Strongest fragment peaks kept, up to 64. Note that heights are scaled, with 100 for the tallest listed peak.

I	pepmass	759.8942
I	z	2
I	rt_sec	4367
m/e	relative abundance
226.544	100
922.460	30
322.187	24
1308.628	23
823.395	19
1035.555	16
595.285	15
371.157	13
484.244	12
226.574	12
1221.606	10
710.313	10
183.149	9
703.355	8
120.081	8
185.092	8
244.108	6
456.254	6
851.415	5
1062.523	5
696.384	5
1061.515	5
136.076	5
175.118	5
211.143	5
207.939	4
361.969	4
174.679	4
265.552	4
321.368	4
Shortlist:
* LPSGEIVLDGTDFR	99%
PTMs: none; Monoisotopic mass: 1517.7726 Da; Precursor error: +0.8 ppm; Backbone bonds with an ion: 10 of 13; From protein: NAD-specific glutamate dehydrogenase (FOMPIDRAFT_1023833, S8E6H1); Measured neutral mass: 1517.774 Da
Matched peaks:
| m/z | ion |
|---|---|
| 120.081 | F immonium |
| 175.118 | y1 |
| 183.149 | a2 |
| 185.092 | PS internal |
| 211.143 | b2 |
| 322.187 | y2 |
| 371.157 | PSGE internal |
| 484.244 | b5 |
| 595.285 | y5 |
| 696.384 | b7 |
| 703.355 | y13++ |
| 710.313 | y6 |
| 823.395 | y7 |
| 922.460 | y8 |
| 1035.555 | y9 |
| 1221.606 | y11 |
| 1308.628 | y12 |

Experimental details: Species sampled: Fomitopsis pinicola. The protein sample was treated with trypsin for digestion. Recorded on Orbitrap Exploris 480.